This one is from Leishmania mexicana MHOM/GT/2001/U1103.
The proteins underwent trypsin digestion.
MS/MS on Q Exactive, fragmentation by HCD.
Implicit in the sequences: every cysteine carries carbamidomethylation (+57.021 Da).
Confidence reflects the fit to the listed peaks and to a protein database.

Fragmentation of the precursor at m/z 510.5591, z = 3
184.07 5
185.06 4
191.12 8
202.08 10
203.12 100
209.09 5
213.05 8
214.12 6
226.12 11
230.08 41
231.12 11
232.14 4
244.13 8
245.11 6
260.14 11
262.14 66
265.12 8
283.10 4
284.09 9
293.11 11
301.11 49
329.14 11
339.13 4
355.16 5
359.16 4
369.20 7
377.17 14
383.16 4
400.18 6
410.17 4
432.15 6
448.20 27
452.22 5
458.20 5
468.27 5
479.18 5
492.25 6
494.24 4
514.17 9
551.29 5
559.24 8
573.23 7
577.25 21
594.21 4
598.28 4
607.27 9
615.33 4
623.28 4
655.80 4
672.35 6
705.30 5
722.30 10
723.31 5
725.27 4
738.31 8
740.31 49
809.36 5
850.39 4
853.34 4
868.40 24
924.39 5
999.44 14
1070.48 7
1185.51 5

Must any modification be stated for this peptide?
None to report.

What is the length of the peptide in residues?
Peptide length = 13 residues.

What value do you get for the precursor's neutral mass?
1528.655 Da. Working: subtract the proton mass 1.00728 from the m/z, then multiply by 3.

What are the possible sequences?
MVNDAMKYEADDK (confidence 99%)

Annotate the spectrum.
203.12 [a2] | 262.14 [y2] | 301.11 [internal-NDA] | 740.31 [y6] | 230.08 [internal-ND] | 448.20 [y4] | 868.40 [y7] | 577.25 [y5] | 377.17 [y3] | 999.44 [y8] | 293.11 [internal-YE] | 231.12 [b2] | 260.14 [internal-MK] | 329.14 [internal-VND] | 722.30 [y6-H2O] | 202.08 [internal-ND-CO] | 559.24 [y5-H2O] | 244.13 [y2-H2O] | 265.12 [internal-YE-CO] | 1070.48 [y9] | 432.15 [internal-NDAM] | 214.12 [internal-VN] | 400.18 [internal-VNDA] | 245.11 [y2-NH3] | 492.25 [internal-KYEA] | 1185.51 [y10] | 479.18 [internal-YEAD] | 850.39 [y7-H2O] | 494.24 [internal-AMKY] | 359.16 [y3-H2O]